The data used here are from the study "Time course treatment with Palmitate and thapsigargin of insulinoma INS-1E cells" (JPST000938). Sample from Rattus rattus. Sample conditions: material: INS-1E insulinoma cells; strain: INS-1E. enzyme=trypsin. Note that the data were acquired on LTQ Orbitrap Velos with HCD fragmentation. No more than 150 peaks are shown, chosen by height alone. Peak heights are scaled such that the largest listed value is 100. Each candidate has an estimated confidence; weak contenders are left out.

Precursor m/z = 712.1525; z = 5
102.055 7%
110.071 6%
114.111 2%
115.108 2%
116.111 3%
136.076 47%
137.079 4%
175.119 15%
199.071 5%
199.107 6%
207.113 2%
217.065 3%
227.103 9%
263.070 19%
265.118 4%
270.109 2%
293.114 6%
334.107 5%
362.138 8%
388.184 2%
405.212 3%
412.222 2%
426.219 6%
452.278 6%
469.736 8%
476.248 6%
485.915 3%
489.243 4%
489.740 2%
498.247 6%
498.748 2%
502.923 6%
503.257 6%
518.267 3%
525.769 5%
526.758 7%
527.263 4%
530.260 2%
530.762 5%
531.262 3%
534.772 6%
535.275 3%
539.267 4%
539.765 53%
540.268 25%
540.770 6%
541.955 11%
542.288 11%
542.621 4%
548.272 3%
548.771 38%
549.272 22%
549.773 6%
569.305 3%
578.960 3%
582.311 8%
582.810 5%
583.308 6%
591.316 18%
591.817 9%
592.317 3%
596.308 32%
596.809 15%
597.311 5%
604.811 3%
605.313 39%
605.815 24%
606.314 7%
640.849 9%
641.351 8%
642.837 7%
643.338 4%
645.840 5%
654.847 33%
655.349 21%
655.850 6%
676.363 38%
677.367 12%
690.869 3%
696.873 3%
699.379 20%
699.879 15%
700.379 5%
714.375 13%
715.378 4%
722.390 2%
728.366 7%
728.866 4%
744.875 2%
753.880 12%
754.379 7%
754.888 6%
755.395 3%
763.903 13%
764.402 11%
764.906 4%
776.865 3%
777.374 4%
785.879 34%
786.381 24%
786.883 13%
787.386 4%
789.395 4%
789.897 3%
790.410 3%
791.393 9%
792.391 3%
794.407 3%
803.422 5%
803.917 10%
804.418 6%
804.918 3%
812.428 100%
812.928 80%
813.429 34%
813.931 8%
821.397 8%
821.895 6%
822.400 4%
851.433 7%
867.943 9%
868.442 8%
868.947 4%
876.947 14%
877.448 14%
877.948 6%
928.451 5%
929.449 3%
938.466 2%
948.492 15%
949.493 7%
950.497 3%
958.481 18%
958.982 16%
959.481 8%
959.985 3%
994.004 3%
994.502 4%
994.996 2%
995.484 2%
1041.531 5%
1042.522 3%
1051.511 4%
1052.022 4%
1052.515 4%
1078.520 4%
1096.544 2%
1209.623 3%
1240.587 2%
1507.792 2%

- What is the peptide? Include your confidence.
  - [+304.2054]-FFDHSGTLVM[+15.9949]DAYEPEISRLHDSLATER | 0.99

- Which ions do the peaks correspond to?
  102.055 [imm. E]; 110.071 [imm. H]; 114.111 [tag reporter]; 115.108 [tag reporter]; 116.111 [tag reporter]; 136.076 [imm. Y]; 137.079 [imm. Y iso1]; 175.119 [y1]; 199.107 [internal-EP-CO]; 227.103 [internal-EP]; 263.070 [internal-M[+15.9949]D]; 265.118 [internal-YE-CO]; 293.114 [internal-YE]; 334.107 [internal-M[+15.9949]DA]; 362.138 [internal-VM[+15.9949]D]; 388.184 [y3-NH3]; 405.212 [y3]; 426.219 [b4++]; 452.278 [b1]; 469.736 [b5++]; 476.248 [y4]; 489.243 [b6-H2O++]; 489.740 [b6-H2O++ iso1]; 498.247 [b6++]; 498.748 [b6++ iso1]; 539.765 [b7-H2O++]; 540.268 [b7-H2O++ iso1]; 540.770 [b7-H2O++ iso2]; 541.955 [y14+++]; 542.288 [y14+++ iso1]; 542.621 [y14+++ iso2]; 548.771 [b7++]; 549.272 [b7++ iso1]; 549.773 [b7++ iso2]; 596.308 [b8-H2O++]; 596.809 [b8-H2O++ iso1]; 597.311 [b8-H2O++ iso2]; 605.313 [b8++]; 605.815 [b8++ iso1]; 606.314 [b8++ iso2]; 642.837 [y11++]; 643.338 [y11++ iso1]; 645.840 [b9-H2O++]; 654.847 [b9++]; 655.349 [b9++ iso1]; 655.850 [b9++ iso2]; 676.363 [y6]; 677.367 [y6 iso1]; 690.869 [y12-NH3++]; 699.379 [y12++]; 699.879 [y12++ iso1]; 700.379 [y12++ iso2]; 714.375 [b3]; 715.378 [b3 iso1]; 728.366 [b10++]; 728.866 [b10++ iso1]; 763.903 [y13++]; 764.402 [y13++ iso1]; 764.906 [y13++ iso2]; 785.879 [b11++]; 786.381 [b11++ iso1]; 786.883 [b11++ iso2]; 787.386 [b11++ iso3]; 791.393 [y7]; 792.391 [y7 iso1]; 803.422 [y14-H2O++]; 803.917 [y14-NH3++]; 804.418 [y14-NH3++ iso1]; 804.918 [y14-NH3++ iso2]; 812.428 [y14++]; 812.928 [y14++ iso1]; 813.429 [y14++ iso2]; 813.931 [y14++ iso3]; 821.397 [b12++]; 821.895 [b12++ iso1]; 822.400 [b12++ iso2]; 851.433 [b4]; 867.943 [y15-H2O++]; 868.442 [y15-H2O++ iso1]; 868.947 [y15-H2O++ iso2]; 876.947 [y15++]; 877.448 [y15++ iso1]; 877.948 [y15++ iso2]; 928.451 [y8]; 929.449 [y8 iso1]; 938.466 [b5]; 958.481 [y16++]; 958.982 [y16++ iso1]; 959.481 [y16++ iso2]; 959.985 [y16++ iso3]; 994.004 [y17++]; 994.502 [y17++ iso1]; 994.996 [y17++ iso2]; 995.484 [b6]; 1041.531 [y9]; 1042.522 [y9 iso1]; 1051.511 [y18++]; 1052.022 [y18++ iso1]; 1052.515 [y18++ iso2]; 1078.520 [b7-H2O]; 1096.544 [b7]; 1209.623 [b8]